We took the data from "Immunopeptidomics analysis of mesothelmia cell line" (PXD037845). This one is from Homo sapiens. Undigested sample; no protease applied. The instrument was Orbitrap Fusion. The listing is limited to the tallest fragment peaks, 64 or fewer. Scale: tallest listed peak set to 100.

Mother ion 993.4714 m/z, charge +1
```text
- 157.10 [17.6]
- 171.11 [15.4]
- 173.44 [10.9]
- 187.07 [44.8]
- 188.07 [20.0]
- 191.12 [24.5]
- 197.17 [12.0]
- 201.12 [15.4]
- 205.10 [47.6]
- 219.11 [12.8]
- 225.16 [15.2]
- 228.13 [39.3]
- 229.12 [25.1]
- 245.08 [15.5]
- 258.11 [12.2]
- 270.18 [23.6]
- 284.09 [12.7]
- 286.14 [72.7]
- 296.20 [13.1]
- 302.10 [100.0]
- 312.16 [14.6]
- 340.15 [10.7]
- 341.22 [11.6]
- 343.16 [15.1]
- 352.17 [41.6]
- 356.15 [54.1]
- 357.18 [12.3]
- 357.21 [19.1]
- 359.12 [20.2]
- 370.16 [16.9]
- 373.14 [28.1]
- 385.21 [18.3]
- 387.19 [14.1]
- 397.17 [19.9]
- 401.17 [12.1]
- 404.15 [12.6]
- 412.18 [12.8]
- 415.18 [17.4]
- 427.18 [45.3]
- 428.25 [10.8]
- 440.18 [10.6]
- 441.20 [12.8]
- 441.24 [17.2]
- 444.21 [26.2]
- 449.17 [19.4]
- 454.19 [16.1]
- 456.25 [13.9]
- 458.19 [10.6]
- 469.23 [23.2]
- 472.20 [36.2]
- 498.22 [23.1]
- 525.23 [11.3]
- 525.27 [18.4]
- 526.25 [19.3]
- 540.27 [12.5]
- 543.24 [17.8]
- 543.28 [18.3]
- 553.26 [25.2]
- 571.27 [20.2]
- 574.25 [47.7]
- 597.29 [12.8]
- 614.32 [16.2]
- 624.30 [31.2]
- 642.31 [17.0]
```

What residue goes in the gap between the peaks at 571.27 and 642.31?
The two peaks differ by 71.04; this matches alanine (A), residue mass 71.04.

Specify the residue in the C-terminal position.
Tryptophan, i.e. W.

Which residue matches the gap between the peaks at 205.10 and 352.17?
Subtraction gives 147.07, which matches the residue mass of phenylalanine (F) (147.07).

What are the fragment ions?
mz,ion
187.07,b2
205.10,y1
228.13,int GVA
270.18,int LGV
286.14,int DLG
302.10,b3
341.22,int LGVA
352.17,y2
385.21,int DLGV
387.19,a4
397.17,b4-18
415.18,b4
444.21,a5
454.19,b5-18
472.20,b5
543.28,a6
553.26,b6-18
571.27,b6
614.32,a7
624.30,b7-18
642.31,b7

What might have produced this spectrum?
GEDLGVAFW
Confidence: 0.99

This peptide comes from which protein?
Heterogeneous nuclear ribonucleoprotein U-like protein 2 (HNRNPUL2, Q1KMD3), residues 380 to 388.

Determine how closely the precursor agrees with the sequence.
Referenced to the computed m/z of 993.4676, the error is +3.8 ppm.

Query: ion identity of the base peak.
Assignment for m/z 302.10: b3, i.e. the first 3 residues (GED), charge 1+.

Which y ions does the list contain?
y1 and y2.